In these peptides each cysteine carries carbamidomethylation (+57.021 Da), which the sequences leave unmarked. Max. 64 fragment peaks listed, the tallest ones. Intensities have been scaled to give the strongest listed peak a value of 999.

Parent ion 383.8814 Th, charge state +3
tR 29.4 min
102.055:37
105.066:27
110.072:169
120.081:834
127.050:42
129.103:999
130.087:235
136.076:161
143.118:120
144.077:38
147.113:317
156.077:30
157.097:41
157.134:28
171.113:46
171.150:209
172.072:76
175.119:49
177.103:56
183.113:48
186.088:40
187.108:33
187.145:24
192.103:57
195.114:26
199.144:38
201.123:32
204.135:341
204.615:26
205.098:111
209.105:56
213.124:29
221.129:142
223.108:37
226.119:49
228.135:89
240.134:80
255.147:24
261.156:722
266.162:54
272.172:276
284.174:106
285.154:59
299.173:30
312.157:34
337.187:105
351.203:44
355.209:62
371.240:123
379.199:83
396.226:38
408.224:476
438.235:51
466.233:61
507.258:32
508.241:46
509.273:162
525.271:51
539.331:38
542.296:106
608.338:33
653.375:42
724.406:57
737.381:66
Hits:
- NGLKEVTFGGK: 0.99
Mods: none
Formula: C51H84N14O16
Mass error: +3.0 ppm
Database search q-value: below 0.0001
Source protein: Leucine-rich repeat domain-containing protein (HMPREF9195_01438, A0AA87NLN1)
Residues: 104-114
Order not shown by the fragments: N1-G2
Identified fragments:
m/z 102.055: immonium E
m/z 120.081: immonium F
m/z 129.103: y_1-18
m/z 130.087: y_1-17
m/z 143.118: GL-28 internal
m/z 144.077: a_2
m/z 147.113: y_1
m/z 171.113: GL internal
m/z 172.072: b_2
m/z 177.103: FG-28 internal
m/z 183.113: VT-18 internal
m/z 187.108: y_2-17
m/z 201.123: VT internal
m/z 204.135: y_2
m/z 204.615: y_4^2+
m/z 205.098: FG internal
m/z 261.156: y_3
m/z 285.154: b_3
m/z 396.226: b_4-17
m/z 408.224: y_4
m/z 509.273: y_5
m/z 525.271: b_5-17
m/z 542.296: b_5
m/z 608.338: y_6
m/z 724.406: b_7-18
m/z 737.381: y_7

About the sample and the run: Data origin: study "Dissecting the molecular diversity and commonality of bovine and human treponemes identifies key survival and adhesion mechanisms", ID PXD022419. Experimental condition: material: cell pellet. Proteins were digested with trypsin. The peptides were measured on Q Exactive.